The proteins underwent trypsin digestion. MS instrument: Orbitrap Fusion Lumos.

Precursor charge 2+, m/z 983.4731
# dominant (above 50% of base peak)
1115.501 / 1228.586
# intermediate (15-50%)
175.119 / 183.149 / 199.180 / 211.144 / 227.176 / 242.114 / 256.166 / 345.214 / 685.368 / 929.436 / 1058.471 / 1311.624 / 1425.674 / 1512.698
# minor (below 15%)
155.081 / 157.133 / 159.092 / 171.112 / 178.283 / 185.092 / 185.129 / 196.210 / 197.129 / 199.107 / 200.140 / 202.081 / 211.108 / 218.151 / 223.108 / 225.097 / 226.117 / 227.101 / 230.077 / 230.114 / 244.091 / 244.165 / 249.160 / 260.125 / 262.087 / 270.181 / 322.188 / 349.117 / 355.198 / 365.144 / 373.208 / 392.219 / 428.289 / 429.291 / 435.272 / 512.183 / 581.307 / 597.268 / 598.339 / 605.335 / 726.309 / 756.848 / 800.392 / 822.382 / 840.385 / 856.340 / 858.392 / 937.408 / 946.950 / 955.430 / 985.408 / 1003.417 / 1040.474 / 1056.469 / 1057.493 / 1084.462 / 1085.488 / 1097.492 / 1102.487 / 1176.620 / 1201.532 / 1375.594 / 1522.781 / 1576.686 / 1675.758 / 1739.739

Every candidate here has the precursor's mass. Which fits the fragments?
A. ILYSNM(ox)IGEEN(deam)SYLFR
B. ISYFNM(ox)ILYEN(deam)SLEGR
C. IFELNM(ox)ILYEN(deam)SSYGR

Choice A, ILYSNM(ox)IGEEN(deam)SYLFR.

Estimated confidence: 0.99
Annotation:
171.112: internal IG
175.119: y1
199.180: a2
202.081: internal SN
227.176: b2
262.087: internal NM(ox)
322.188: y2
349.117: internal SNM(ox)
365.144: internal YSN
435.272: y3
512.183: internal YSNM(ox)
581.307: y4-NH3
598.339: y4
685.368: y5
800.392: y6
929.436: y7
1040.474: y8-H2O
1058.471: y8
1097.492: y9-H2O
1115.501: y9
1228.586: y10
1311.624: y11-CH4SO
1425.674: y12-CH4SO
1512.698: y13-CH4SO
1576.686: y13
1675.758: y14-CH4SO
1739.739: y14